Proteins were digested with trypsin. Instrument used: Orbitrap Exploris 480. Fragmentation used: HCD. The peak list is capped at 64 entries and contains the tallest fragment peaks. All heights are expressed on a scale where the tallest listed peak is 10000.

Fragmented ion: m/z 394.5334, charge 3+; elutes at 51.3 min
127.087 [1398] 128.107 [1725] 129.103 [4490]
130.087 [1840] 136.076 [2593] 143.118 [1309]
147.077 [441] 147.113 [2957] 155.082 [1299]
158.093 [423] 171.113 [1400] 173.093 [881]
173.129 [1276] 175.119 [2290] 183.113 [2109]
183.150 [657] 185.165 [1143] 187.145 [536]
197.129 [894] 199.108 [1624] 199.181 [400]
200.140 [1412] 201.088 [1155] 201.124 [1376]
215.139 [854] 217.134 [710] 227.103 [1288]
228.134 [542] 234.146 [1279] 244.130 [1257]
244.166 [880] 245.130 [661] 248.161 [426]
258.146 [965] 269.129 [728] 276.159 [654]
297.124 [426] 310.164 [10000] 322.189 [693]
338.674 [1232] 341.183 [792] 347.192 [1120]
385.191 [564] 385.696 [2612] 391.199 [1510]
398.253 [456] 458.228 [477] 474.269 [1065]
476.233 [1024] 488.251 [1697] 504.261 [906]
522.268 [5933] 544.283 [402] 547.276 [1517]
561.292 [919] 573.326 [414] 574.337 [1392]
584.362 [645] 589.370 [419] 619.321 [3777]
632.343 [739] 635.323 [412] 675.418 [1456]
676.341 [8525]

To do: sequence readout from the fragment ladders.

Since the precursor at m/z 394.5334 has charge 3+, its neutral mass is 1180.578 Da.

The y ions, taken from the C-terminus, build up from water plus a proton (19.018):
y1 147.113: +128.095 = K
y2 276.159: +129.046 = E
y3 347.192: +71.033 = A
y4 476.233: +129.041 = E
y5 547.276: +71.043 = A
The gap from the last y ion to the whole peptide (MH+) is 634.31, which corresponds to residues left unassigned

From a start of one proton (1.007), the b ions read from the N-terminal end:
b2 244.130: +243.123 = possibly D + K, or R + S
b3 341.183: +97.053 = P
b4 488.251: +147.068 = F
b5 635.323: +147.072 = F

Reading, N- to C-terminus: <243.123>PFFAEAEK (unresolved stretches are given as masses).

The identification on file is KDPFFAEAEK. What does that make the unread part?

The gap of 243.123 is KD, calculated 243.122.
The whole peptide comes to 1180.576 Da, against 1180.578 measured.

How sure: very strong
Peak assignments:
129.103,y1-H2O
130.087,y1-NH3
147.113,y1
227.103,b2-NH3
244.130,b2
258.146,y2-H2O
276.159,y2
338.674,y6-H2O^2
341.183,b3
347.192,y3
458.228,y4-H2O
476.233,y4
488.251,b4
547.276,y5
635.323,b5
676.341,y6-H2O